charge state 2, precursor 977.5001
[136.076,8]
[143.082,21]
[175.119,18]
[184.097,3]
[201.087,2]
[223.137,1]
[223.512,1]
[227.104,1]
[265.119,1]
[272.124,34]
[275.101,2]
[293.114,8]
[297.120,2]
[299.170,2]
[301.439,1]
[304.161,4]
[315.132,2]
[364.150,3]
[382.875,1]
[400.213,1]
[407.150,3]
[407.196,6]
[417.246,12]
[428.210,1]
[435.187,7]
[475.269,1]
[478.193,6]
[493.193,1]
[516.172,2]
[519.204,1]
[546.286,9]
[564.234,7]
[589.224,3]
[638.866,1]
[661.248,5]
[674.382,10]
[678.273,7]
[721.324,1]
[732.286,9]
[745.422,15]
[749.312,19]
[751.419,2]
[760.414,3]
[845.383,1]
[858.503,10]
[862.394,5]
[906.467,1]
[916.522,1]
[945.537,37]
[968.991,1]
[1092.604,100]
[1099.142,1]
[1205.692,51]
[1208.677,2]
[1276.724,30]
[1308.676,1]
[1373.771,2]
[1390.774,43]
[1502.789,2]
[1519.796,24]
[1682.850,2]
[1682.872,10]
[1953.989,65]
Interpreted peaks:
* 175.119 = y1
* 304.161 = y2
* 417.246 = y3
* 546.286 = y4
* 674.382 = y5
* 745.422 = y6
* 858.503 = y7
* 945.537 = y8
* 1092.604 = y9
* 1205.692 = y10
* 1276.724 = y11
* 638.866 = y11++
* 1390.774 = y12
* 1519.796 = y13
* 760.414 = y13++
* 1682.872 = y14
* 906.467 = y15++
* 143.082 = b2
* 272.124 = b3
* 435.187 = b4
* 564.234 = b5
* 678.273 = b6
* 749.312 = b7
* 862.394 = b8
* 1502.789 = y13-NH3
* 661.248 = b6-NH3
* 732.286 = b7-NH3
* 968.991 = prec-NH3++
* 1953.989 = prec
* 201.087 = int(AE)
* 265.119 = int(EY-CO)
* 275.101 = int(EY-H2O)
* 293.114 = int(EY)
* 297.120 = int(ENA-H2O)
* 299.170 = int(NAI)
* 315.132 = int(ENA)
* 364.150 = int(AEY)
* 478.193 = int(YENA)
* 493.193 = int(AEYE)
* 136.076 = Y immonium
Top hit: AAEYENAIFSLAKELER
Estimated confidence: very strong, 99%
PTMs: none
Error: +0.7 ppm
Explained intensity: 93%
Bonds covered: 15 of 16
Protein's organism: Nitrososphaera viennensis
Residues the ladder does not order: none

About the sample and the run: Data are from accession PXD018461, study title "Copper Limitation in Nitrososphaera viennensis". Taxonomy: Nitrososphaera viennensis EN76. For digestion, trypsin was used. Instrument for these spectra: Q Exactive Plus. The peak lists were processed by MaxQuant, which moves fragments of known charge to their 1+ m/z.